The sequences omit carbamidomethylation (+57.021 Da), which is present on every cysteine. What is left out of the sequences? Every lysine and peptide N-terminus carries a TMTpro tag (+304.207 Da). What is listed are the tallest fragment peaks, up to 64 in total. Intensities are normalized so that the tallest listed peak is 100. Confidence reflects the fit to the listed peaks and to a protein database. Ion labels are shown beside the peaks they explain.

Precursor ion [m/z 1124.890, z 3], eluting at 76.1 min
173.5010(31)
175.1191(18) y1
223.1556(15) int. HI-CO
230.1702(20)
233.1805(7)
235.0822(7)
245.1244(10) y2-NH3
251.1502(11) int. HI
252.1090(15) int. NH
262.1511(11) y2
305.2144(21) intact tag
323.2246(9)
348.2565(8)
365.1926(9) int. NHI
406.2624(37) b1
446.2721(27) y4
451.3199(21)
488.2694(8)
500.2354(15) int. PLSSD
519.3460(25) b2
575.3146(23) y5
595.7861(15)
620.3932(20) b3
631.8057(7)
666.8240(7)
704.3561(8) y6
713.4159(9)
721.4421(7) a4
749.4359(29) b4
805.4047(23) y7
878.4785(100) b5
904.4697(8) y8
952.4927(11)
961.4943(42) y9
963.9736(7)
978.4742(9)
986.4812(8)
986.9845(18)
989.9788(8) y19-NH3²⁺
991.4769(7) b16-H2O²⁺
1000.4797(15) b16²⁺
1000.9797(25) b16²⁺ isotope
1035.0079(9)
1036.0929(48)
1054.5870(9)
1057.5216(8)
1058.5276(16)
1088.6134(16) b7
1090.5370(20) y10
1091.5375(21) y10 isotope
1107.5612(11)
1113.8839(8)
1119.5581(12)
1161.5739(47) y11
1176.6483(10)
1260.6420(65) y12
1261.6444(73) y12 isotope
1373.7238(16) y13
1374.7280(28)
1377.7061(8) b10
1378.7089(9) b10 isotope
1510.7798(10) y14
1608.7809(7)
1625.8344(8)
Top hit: TLTEEPLSSDAANDNHIVAEGVTEEALSR [99%]
Mods: only the fixed ones | Formula: C135[13C]7H231N37[15N]2O55 | Monoisotopic mass: 3371.6653 Da | Matched intensity: 68% | From protein: Tetratricopeptide repeat protein 39C (Ttc39c, Q0VGK2) | Organism: Rattus norvegicus | Residues whose order the peaks leave open: P6-L7, S8-D10, A11-N15, A26-L27

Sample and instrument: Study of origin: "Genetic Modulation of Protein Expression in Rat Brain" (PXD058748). Sampled organism(s): Rattus norvegicus. Experimental condition: material: whole brain. Cleavage enzyme: trypsin. The instrument in this experiment was Orbitrap Fusion; ions were fragmented by HCD.